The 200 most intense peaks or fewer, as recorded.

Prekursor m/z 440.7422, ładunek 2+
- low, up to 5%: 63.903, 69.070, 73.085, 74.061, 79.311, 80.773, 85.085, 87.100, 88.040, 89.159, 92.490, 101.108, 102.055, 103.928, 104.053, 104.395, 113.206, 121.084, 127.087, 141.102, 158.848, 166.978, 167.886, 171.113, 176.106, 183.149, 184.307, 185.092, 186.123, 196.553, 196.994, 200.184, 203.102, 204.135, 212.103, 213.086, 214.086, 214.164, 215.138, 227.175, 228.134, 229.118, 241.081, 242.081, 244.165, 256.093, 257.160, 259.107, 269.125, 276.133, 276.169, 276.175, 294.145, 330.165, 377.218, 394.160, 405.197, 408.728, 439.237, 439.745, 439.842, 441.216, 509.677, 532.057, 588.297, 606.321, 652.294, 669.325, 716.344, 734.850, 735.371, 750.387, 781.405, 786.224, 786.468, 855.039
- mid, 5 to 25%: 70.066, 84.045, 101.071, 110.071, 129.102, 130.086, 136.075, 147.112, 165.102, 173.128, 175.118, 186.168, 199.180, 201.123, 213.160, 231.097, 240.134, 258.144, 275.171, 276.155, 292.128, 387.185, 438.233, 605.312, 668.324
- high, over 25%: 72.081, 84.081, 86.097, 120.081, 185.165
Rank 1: VITEYQK
Match probability: 90%
Also possible: none
Elemental formula: C40H65N9O13; Calculated monoisotopic mass: 879.4702 Da; Neutral mass: 879.470 Da; Residues the ladder does not order: T3-E4
Annotation:
86.097 → L/I immonium
72.081 → V immonium
185.165 → a2
84.081 → K-NH3 immonium
129.102 → y1-H2O
668.324 → y5
147.112 → y1
258.144 → y2-NH3
231.097 → internal TE
438.233 → y3
130.086 → y1-NH3
275.171 → y2
136.075 → Y immonium
292.128 → internal YQ
213.160 → b2
101.071 → Q immonium
186.168 → a2 M+1
84.045 → E-H2O immonium
257.160 → y2-H2O
87.100 → L/I immonium M+1
203.102 → internal TE-CO
74.061 → T immonium
669.325 → y5 M+1
73.085 → V immonium M+1
101.108 → K immonium
781.405 → y6
102.055 → E immonium
588.297 → b5-H2O
439.237 → y3 M+1
394.160 → internal TEY
85.085 → K-NH3 immonium M+1
214.164 → b2 M+1
213.086 → internal TE-H2O
215.138 → internal IT

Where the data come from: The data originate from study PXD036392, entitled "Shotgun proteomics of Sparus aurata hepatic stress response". The sample was sourced from Sparus aurata. Conditions of this sample: material: liver; trial: net handling; time: 45 days. Peptides were generated by digestion with trypsin. The mass spectrometer was Q Exactive.